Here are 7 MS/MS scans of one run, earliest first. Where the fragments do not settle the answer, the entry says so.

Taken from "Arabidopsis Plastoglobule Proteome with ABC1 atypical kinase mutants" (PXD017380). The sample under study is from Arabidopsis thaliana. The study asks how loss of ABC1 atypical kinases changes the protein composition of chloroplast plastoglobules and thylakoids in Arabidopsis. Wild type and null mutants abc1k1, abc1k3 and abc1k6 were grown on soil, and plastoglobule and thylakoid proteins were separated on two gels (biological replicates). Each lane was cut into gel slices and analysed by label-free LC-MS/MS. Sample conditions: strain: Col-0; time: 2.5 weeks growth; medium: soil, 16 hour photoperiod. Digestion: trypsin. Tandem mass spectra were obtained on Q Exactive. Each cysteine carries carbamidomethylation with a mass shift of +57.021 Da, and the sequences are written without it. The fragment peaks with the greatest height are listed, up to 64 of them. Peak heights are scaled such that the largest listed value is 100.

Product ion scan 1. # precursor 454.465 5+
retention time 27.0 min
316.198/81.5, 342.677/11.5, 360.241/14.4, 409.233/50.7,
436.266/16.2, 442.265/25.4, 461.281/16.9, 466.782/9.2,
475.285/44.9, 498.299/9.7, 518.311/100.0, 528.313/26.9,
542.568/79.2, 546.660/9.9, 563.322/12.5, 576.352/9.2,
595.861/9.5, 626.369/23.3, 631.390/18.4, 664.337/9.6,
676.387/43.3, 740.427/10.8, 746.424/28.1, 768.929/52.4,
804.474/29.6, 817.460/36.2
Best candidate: none found

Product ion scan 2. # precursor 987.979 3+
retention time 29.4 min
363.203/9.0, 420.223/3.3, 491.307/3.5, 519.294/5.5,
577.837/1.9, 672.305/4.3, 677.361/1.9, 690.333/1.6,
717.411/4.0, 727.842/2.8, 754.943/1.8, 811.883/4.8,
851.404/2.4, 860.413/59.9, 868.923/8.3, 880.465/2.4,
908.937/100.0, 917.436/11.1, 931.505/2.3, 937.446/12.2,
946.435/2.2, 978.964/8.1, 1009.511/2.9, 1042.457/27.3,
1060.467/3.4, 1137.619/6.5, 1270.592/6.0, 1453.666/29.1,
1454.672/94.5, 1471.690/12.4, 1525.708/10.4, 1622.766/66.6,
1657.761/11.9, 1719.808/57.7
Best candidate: none found

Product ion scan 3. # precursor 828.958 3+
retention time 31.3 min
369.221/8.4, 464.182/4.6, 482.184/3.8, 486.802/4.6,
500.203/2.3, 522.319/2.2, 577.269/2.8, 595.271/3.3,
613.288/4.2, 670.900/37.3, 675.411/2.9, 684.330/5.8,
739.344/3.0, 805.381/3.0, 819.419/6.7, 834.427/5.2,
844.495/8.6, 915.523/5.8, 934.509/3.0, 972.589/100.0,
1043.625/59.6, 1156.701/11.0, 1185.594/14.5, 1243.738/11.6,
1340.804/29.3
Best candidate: unknown

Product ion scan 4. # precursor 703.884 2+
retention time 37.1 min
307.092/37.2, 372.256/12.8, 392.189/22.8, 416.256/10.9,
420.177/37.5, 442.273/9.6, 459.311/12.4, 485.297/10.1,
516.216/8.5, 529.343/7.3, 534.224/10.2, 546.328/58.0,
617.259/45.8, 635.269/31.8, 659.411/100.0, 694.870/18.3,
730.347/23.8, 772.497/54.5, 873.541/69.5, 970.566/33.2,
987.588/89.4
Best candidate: not identified

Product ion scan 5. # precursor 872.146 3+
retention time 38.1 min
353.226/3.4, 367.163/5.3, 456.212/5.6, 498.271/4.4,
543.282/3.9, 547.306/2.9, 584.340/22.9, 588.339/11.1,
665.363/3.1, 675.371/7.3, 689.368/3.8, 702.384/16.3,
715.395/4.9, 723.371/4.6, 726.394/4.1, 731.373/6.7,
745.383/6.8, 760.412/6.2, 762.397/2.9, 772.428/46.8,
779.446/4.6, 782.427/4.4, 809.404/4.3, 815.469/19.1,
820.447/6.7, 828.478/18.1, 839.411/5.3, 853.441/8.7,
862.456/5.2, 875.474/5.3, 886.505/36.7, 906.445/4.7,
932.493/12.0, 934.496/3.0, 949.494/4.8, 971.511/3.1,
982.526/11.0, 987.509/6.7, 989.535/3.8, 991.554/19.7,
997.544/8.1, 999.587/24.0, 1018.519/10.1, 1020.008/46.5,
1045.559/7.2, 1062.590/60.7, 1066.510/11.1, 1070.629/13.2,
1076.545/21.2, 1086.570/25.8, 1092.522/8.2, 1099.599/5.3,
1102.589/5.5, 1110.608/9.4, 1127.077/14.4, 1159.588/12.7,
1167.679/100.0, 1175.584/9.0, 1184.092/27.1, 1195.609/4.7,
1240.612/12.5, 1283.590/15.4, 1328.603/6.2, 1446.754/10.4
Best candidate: no reliable match

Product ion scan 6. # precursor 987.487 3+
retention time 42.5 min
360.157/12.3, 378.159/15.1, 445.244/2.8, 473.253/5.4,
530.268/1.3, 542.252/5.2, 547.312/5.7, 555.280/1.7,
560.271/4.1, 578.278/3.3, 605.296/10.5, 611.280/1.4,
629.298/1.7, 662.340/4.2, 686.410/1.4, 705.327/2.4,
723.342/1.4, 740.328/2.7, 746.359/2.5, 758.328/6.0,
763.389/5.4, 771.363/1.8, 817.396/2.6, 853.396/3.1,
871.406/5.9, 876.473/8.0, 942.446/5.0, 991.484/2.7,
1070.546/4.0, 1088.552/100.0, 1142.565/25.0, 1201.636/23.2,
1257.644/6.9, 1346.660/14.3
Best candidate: no confident match

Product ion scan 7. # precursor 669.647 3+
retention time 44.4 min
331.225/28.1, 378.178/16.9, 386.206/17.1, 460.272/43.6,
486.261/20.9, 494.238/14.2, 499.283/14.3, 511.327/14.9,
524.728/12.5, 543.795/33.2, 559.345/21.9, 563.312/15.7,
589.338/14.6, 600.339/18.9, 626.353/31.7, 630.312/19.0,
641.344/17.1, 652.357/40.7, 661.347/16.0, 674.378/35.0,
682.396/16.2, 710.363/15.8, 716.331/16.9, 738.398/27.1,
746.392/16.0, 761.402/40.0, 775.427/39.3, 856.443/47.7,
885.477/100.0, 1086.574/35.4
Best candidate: not identified